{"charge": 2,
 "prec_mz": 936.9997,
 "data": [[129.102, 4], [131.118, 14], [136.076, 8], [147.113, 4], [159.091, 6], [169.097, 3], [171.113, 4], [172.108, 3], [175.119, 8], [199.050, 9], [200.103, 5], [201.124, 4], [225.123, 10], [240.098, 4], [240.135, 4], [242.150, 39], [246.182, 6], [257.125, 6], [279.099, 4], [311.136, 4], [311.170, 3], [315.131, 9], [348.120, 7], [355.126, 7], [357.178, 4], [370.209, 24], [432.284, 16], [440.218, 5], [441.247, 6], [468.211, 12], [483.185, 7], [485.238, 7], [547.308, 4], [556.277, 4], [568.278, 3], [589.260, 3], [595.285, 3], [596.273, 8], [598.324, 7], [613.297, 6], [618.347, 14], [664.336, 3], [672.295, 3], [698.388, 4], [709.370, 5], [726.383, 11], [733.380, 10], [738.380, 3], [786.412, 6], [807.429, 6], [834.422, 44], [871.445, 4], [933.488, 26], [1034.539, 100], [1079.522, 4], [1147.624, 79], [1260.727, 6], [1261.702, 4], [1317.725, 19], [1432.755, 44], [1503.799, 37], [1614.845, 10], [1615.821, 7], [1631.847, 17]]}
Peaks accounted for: 147.11 = y1, 246.18 = y2, 432.28 = y4, 547.31 = y5, 618.35 = y6, 733.38 = y7, 834.42 = y8, 933.49 = y9, 1034.54 = y10, 1147.62 = y11, 1260.73 = y12, 1317.73 = y13, 1432.76 = y14, 1503.80 = y15, 1631.85 = y16, 242.15 = b2, 370.21 = b3, 441.25 = b4, 556.28 = b5, 613.30 = b6, 726.38 = b7, 129.10 = y1-H2O, 1614.85 = y16-NH3, 807.43 = y16-H2O^2, 871.45 = y17-H2O^2, 225.12 = b2-NH3, 595.29 = b6-H2O, 596.27 = b6-NH3, 698.39 = a7, 171.11 = internal GL, 172.11 = internal QA-CO, 200.10 = internal QA, 201.12 = internal TV, 257.13 = internal QQ, 315.13 = internal QAD, 357.18 = internal ADGL
Call: LQQADGLITVTDADSVVK
Assignment confidence: firm
PTMs: none
Monoisotopic mass: 1871.9840 Da
Error: +0.4 ppm
Precursor neutral mass: 1871.985 Da
Residues whose order the peaks leave open: L1-Q2, S15-V16

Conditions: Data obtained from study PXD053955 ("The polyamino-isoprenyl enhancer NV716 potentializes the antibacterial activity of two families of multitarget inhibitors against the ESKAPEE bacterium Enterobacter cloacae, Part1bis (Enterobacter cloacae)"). Derived from Enterobacter cloacae. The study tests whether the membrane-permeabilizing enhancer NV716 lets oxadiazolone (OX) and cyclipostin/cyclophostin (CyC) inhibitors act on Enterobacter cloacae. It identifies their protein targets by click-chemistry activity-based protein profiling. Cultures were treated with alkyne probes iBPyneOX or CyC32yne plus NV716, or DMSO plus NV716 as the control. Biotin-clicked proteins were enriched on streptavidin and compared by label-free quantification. Sample details: strain: ATCC 23355; material: cell lysate; extract: streptavidin enrichment of click-labelled proteins. Enzymatic digestion was performed using trypsin. The experiment used Q Exactive Plus as its mass spectrometer. Peaks come from MaxQuant's processed lists, in which most multiply charged fragments are given as 1+.